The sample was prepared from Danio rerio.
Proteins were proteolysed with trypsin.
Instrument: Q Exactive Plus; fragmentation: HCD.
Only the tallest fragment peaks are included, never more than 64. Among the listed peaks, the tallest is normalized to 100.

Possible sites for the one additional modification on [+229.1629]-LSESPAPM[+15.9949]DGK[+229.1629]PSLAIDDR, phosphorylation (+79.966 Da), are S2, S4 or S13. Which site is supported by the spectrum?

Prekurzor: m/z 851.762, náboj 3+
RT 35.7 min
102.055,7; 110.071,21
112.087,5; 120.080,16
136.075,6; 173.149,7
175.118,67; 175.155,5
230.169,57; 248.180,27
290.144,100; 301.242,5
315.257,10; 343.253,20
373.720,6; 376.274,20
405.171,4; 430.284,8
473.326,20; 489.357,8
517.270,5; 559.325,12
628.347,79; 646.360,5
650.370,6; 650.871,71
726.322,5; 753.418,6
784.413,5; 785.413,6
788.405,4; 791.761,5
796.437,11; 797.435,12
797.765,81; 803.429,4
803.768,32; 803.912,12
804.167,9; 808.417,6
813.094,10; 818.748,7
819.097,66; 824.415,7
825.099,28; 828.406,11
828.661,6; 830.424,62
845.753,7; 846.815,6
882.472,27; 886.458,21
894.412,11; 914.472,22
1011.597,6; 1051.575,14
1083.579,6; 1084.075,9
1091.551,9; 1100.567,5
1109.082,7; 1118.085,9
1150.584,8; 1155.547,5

The location is S4: [+229.1629]-LSES[+79.9663]PAPM[+15.9949]DGK[+229.1629]PSLAIDDR. The assignment to S4 agrees with b2 at 430.284 and b3 at 559.325, while the assignment to S2 does not. Modification at S4 explains y10²⁺ at 650.871, y13²⁺ at 830.424 and y15²⁺ at 914.472; modification at S13 does not.

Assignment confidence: firm, 99%
Explained peaks: 102.055: E immonium, 112.087: R-NH3 immonium, 175.118: y1, 230.169: cleaved tag, 290.144: y2, 315.257: a1, 343.253: b1, 405.171: y3, 430.284: b2, 559.325: b3, 628.347: b4-H3PO4, 650.871: y10²⁺, 726.322: b4, 785.413: b11-H3PO4²⁺, 796.437: b6-H3PO4, 819.097: p-H3PO4³⁺, 830.424: y13²⁺, 845.753: p-H2O³⁺, 882.472: y15-CH4SO²⁺, 886.458: y8, 894.412: b6, 914.472: y15²⁺, 1083.579: b17-H3PO4²⁺, 1084.075: b17-H3PO4²⁺ iso1, 1155.547: b9-H3PO4